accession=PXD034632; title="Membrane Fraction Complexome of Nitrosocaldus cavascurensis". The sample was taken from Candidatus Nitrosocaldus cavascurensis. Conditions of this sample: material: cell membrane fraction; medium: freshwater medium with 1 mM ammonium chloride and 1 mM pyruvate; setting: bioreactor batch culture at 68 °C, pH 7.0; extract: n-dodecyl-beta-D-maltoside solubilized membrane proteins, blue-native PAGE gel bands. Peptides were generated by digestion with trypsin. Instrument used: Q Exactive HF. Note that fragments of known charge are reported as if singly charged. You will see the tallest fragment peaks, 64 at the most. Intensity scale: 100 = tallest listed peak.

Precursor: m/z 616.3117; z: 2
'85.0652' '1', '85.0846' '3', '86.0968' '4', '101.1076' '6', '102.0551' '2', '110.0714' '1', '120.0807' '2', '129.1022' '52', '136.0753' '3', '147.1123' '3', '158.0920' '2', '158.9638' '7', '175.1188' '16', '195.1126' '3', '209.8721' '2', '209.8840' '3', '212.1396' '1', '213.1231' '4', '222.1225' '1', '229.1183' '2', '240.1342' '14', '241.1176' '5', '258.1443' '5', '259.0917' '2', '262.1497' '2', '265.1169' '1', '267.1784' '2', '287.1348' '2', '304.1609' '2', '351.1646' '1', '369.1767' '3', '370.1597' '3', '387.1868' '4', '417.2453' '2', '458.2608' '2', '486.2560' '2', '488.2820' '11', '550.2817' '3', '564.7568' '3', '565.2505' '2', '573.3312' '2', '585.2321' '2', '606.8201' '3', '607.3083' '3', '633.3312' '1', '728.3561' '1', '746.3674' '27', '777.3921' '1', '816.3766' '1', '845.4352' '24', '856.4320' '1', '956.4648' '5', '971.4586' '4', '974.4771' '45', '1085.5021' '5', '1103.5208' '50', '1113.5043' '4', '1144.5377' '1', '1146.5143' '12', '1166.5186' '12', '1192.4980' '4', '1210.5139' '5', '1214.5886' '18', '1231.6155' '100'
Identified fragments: y1 +R = 175.1188, y2 +E = 304.1609, y3 +I = 417.2453, y4 +A = 488.2820, y6 +EE = 746.3674, y7 +V = 845.4352, y8 +E = 974.4771, y9 +E = 1103.5208, b2 +KE = 258.1443, b3 +E = 387.1868, b4 +V = 486.2560, y1-NH3 = 158.0920, y2-NH3 = 287.1348, y6-H2O = 728.3561, y8-H2O = 956.4648, y9-H2O = 1085.5021, b2-H2O = 240.1342, b2-NH3 = 241.1176, b3-H2O = 369.1767, b3-NH3 = 370.1597, a1 = 101.1076, a4 = 458.2608, prec-H2O++ = 607.3083, prec = 1231.6155, EV internal = 229.1183, EE internal = 259.0917, L/I immonium = 86.0968, E immonium = 102.0551
Match: KEEVEEAIER (0.99)
Formula: C51H86N14O21
Monoisotopic mass: 1230.6092 Da
Intensity explained: 67%
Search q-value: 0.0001
Protein match: A-type ATP synthase subunit I (NCAV_0070, A0A2K5ANQ4)
Protein positions: 243-252
Organism: Candidatus Nitrosocaldus
Measured neutral mass: 1230.609 Da